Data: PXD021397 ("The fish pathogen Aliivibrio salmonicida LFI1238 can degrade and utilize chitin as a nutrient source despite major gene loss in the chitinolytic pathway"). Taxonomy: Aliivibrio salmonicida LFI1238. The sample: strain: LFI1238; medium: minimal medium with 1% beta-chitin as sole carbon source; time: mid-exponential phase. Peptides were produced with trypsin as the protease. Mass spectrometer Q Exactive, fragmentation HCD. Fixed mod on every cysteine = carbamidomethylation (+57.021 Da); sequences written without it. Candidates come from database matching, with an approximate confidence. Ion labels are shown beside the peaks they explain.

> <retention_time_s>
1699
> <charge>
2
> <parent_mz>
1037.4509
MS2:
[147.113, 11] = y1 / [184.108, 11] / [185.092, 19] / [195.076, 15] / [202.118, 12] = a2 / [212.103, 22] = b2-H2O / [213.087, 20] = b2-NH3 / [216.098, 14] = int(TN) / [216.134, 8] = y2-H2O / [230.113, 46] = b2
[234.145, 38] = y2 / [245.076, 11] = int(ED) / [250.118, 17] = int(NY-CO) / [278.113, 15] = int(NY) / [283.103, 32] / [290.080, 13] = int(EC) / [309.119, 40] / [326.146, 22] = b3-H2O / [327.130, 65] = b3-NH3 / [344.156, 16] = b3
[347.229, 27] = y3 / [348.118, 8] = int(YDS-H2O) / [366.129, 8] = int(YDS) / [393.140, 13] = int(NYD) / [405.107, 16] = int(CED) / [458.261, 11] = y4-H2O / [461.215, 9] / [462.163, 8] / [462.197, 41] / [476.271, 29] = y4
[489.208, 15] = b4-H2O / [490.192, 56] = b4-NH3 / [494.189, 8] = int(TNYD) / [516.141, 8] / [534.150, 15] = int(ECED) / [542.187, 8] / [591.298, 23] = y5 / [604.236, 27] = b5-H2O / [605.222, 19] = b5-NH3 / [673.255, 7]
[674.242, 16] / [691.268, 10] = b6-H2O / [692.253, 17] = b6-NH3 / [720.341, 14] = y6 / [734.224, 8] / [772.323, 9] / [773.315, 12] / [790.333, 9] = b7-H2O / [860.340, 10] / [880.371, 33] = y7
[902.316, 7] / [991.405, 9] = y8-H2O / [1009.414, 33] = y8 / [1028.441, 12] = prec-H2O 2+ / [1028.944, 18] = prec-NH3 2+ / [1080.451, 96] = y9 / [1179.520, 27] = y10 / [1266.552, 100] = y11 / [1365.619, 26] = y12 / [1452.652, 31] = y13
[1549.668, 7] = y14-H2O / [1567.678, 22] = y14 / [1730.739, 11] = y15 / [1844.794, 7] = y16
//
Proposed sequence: QTNYDSVSVAECEDELSK
P(correct): 0.99
PTMs: only the fixed ones | Formula: C84H132N22O37S | Precursor error: +1.4 ppm | Bonds covered: 16 of 17 | Taxon: Aliivibrio salmonicida | Order taken from the database: Q1-T2